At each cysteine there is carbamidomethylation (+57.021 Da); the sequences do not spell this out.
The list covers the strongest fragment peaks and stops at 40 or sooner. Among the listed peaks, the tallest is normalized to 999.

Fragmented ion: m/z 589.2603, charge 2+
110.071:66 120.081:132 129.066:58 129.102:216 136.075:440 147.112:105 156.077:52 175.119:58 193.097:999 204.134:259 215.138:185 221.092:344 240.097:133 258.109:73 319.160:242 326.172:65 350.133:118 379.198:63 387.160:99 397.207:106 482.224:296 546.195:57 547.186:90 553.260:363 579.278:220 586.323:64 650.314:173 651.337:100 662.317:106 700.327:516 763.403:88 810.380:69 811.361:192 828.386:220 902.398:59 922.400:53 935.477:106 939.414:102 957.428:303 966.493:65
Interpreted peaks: 193.097 (a2), 700.327 (y6), 136.075 (imm Y), 553.260 (y5), 221.092 (b2), 957.428 (y8), 482.224 (y4), 204.134 (y2), 319.160 (y3), 828.386 (y7), 129.102 (y1-H2O), 811.361 (y7-NH3), 240.097 (int. EQ-H2O), 120.081 (imm F), 350.133 (b3), 147.112 (y1), 939.414 (y8-H2O), 258.109 (int. EQ), 810.380 (y7-H2O)
Ranked matches:
- GYEQFAYDGK | 99%
Formula: C54H72N12O18 | Theoretical neutral mass: 1176.5088 Da | Precursor mass error: -2.3 ppm | Intensity explained: 73% | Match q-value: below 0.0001 | Organism: Homo sapiens
Further peaks fit a co-eluting peptide: EITALAPSTM(ox)K (2+, m/z 589.31): 579.278 (y5), 650.314 (y6), 763.403 (y7), 935.477 (y9)

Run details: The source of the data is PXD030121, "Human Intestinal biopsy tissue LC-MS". Sample organism: Homo sapiens. Proteomic analysis of colon biopsy tissue from ulcerative colitis patients, comparing responders and non-responders to infliximab, and severe versus mild disease without infliximab history. The aim is to identify candidate drug targets and predictors of non-response to infliximab. Recorded for this sample: material: colon biopsy tissue; clinical group: severe ulcerative colitis; treatment: none (no infliximab history). Peptides were generated by digestion with trypsin. The fragmentation method was HCD, and the measurements were made on Orbitrap Exploris 480.